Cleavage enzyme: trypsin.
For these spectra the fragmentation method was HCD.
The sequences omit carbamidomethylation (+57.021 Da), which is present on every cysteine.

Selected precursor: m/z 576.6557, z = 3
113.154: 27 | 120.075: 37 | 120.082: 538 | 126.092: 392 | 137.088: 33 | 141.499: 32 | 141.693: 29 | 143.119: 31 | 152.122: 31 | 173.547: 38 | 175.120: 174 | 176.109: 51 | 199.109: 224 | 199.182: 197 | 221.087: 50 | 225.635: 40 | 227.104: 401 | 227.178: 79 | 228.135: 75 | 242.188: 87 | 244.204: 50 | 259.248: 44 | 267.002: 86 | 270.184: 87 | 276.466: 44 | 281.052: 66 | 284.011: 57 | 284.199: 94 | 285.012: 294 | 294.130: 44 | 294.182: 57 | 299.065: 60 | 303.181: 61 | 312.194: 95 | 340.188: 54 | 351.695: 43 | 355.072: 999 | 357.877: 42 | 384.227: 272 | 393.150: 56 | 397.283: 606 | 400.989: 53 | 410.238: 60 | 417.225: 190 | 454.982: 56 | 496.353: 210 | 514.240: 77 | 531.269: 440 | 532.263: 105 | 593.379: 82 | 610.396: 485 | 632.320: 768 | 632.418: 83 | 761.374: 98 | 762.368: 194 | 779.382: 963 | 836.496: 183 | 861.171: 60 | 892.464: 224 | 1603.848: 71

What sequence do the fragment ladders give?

The neutral mass is 1726.945 Da for the 3+ precursor at m/z 576.6557.

For the y series, read from the C-terminus and start from water plus a proton (19.018):
y1 175.120: +156.102 = R
y2 303.181: +128.061 = Q
y3 417.225: +114.044 = N
y4 531.269: +114.044 = N
y5 632.320: +101.051 = T
y6 779.382: +147.062 = F
y7 892.464: +113.082 = L/I
From the last y ion to the whole peptide (MH+): 835.49 = a gap that this step does not resolve

b ladder as read from the N-terminus, with a proton (1.007) as the base:
b? 397.283: +396.276 = a gap that this step does not resolve
b? 496.353: +99.070 = V
b? 610.396: +114.043 = N
b? 836.496: +226.100 = a gap, perhaps E + P

What the steps support is <gap 396.276>VN<gap 226.100>LFTNNQR; they leave the rest open. Each L may be isoleucine.

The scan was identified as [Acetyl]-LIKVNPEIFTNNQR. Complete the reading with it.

[Acetyl]-LIK weighs 396.274, for the gap of 396.276.
PE weighs 226.095, for the gap of 226.100.
Its calculated mass is 1726.937 Da, and the precursor gives 1726.945.

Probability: 0.98
Fragment ions: 120.08 (Imm-F), 175.12 (y1), 199.11 (PE-CO internal), 227.10 (PE internal), 242.19 (IK internal), 303.18 (y2), 340.19 (PEI internal), 397.28 (b3), 410.24 (b7-NH3++), 417.23 (y3), 496.35 (b4), 514.24 (y4-NH3), 531.27 (y4), 593.38 (b5-NH3), 610.40 (b5), 632.32 (y5), 761.37 (y6-H2O), 762.37 (y6-NH3), 779.38 (y6), 836.50 (b7), 892.46 (y7)